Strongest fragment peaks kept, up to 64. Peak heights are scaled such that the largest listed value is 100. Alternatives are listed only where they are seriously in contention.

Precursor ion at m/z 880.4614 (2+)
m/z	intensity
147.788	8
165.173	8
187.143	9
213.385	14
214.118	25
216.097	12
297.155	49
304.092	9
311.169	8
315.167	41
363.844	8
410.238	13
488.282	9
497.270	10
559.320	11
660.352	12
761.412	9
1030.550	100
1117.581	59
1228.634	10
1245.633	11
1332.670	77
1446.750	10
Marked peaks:
488.28 → y5
559.32 → y6
761.41 → y8
1030.55 → y11
1117.58 → y12
1245.63 → y13
1332.67 → y14
214.12 → b2
315.17 → b3
297.16 → b3-H2O
410.24 → b4-H2O
497.27 → b5-H2O
216.10 → int NT
First choice: VNTISQSPTATTAGQGVK
Posterior probability: 0.99
Next best: -
Modifications: none | Calculated monoisotopic mass: 1758.9112 Da | Backbone bonds with an ion: 9 of 17 | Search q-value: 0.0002 | Precursor neutral mass: 1758.908 Da | Order taken from the database: V1-N2, P8-A10, G14-K18

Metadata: This one is from Maribacter sp. MAR_2009_72. Sample conditions: strain: MAR_2009_72 (DSM 29384); material: cells; medium: HaHa_100V with 0.3 g/L casamino acids; treatment: galactose; dose: 2 g/L; time: harvest at OD600 0.25. The proteins had been digested by trypsin. Instrument = Q Exactive HF; fragmentation = HCD.